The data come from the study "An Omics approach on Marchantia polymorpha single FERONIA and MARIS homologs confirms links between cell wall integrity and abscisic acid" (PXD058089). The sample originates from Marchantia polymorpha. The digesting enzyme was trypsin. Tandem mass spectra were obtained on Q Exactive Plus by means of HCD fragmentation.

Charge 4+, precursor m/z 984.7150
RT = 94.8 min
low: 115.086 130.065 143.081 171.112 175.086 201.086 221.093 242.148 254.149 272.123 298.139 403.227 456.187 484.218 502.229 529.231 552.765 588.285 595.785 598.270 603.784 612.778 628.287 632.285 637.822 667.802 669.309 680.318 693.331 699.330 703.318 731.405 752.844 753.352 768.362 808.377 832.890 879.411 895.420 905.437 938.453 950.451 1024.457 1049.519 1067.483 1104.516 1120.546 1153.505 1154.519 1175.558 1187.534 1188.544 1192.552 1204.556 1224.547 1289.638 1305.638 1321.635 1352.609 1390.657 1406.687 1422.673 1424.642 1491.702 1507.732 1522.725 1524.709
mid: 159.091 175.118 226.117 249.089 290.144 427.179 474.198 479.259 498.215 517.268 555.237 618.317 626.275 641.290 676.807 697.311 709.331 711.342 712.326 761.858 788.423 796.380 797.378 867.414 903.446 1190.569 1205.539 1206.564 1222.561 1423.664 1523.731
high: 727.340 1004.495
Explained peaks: [(175.118, "y1 +R"), (290.144, "y2 +D"), (403.227, "y3 +L"), (517.268, "y4 +N"), (618.317, "y5 +T"), (731.405, "y6 +L"), (788.423, "y7 +G"), (903.446, "y8 +D"), (1004.495, "y9 +T"), (1222.561, "y10 +W[Dioxidation]"), (1321.635, "y11 +V"), (1422.673, "y12 +T"), (1523.731, "y13 +T"), (249.089, "b2 +M[Oxidation]T"), (474.198, "b4 +PQ"), (727.340, "b7 +PGV"), (895.420, "b9 +PA"), (1153.505, "b11 +EE"), (1224.547, "b12 +A"), (1352.609, "b14 +GA"), (1522.725, "b16 +AV"), (1204.556, "y10-H2O"), (1205.539, "y10-NH3"), (753.352, "y13-H2O²⁺"), (456.187, "b4-H2O"), (709.331, "b7-H2O"), (221.093, "a2"), (115.086, "internal AA-CO"), (143.081, "internal AA"), (171.112, "internal AV"), (201.086, "internal AE"), (226.117, "internal PQ"), (242.148, "internal AAV"), (254.149, "internal PGV"), (272.123, "internal AAE"), (298.139, "internal PAE"), (427.179, "internal PAEE"), (479.259, "internal PQPGV"), (498.215, "internal PAEEA"), (555.237, "internal PAEEAG"), (159.091, "imm. W")]
Candidate: M[Oxidation]TPQPGVPAEEAGAAVAAESSTGTWTTVW[Dioxidation]TDGLTNLDR
Confidence: good
Alternative assignments: none close
Modifications: oxidation on M1 and dioxidation on W29
Chemical formula: C167H259N45O63S
Precursor error: +3.6 ppm
Share of listed intensity explained: 54%
Bonds covered: 21 of 37
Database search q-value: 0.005
Organism: Marchantia polymorpha
Precursor neutral mass: 3934.831 Da
Residues whose order the peaks leave open: M1-T2, P3-Q4, P5-V7, P8-A9, G13-A14, A15-V16, A17-W25